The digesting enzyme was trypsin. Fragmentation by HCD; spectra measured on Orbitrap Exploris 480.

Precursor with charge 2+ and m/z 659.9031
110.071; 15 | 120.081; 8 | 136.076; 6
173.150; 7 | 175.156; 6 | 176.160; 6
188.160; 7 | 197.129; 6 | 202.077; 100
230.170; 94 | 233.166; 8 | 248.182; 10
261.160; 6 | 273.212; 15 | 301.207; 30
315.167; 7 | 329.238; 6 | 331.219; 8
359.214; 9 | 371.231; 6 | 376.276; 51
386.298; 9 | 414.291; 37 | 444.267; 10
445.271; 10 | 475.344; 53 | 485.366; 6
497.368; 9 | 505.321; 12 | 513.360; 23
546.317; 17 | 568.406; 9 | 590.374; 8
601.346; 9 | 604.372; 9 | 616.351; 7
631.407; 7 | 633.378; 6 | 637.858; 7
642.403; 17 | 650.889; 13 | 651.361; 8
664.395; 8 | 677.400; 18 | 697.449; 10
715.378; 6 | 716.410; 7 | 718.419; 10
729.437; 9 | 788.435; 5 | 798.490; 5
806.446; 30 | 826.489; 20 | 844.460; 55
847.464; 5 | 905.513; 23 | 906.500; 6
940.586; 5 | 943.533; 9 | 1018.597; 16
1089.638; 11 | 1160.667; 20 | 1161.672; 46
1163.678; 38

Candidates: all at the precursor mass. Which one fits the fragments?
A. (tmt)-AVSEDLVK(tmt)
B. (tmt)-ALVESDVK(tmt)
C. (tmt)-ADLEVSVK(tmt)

B

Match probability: 0.99
Fragment ions: 230.170 [tag ion]; 273.212 [a1]; 301.207 [b1]; 376.276 [y1]; 386.298 [a2]; 414.291 [b2]; 475.344 [y2]; 485.366 [a3]; 513.360 [b3]; 590.374 [y3]; 642.403 [b4]; 677.400 [y4]; 729.437 [b5]; 788.435 [y5-H2O]; 806.446 [y5]; 844.460 [b6]; 905.513 [y6]; 943.533 [b7]; 1018.597 [y7]